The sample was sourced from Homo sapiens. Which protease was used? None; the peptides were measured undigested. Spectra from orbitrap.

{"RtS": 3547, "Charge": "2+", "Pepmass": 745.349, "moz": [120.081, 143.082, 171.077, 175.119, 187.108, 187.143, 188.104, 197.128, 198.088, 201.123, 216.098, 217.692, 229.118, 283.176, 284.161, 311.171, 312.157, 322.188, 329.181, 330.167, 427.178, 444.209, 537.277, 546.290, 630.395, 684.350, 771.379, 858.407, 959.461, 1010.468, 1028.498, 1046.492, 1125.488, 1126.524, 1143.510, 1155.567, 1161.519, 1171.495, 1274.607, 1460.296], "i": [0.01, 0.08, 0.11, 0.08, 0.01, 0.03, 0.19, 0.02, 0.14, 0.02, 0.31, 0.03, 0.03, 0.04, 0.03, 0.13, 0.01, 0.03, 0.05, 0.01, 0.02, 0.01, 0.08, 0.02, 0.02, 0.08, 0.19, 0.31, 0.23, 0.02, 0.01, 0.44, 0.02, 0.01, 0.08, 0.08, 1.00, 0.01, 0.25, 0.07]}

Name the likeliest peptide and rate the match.
NTIDSTSSFSQFR (very strong)

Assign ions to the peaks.
  1161.519 y10
  1046.492 y9
  858.407 y7
  216.098 b2
  1274.607 y11
  959.461 y8
  771.379 y6
  188.104 a2
  198.088 b2-H2O
  311.171 b3-H2O
  537.277 y4
  684.350 y5
  175.119 y1
  1143.510 y10-H2O
  329.181 b3
  229.118 internal-ID
  322.188 y2
  427.178 b4-NH3
  201.123 internal-ID-CO
  444.209 b4
  312.157 b3-NH3
  120.081 F immonium
  330.167 internal-TID

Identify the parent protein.
CDK5 and ABL1 enzyme substrate 1 (CABLES1, Q8TDN4), residues 414 to 426.

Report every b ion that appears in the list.
b2, b3 and b4.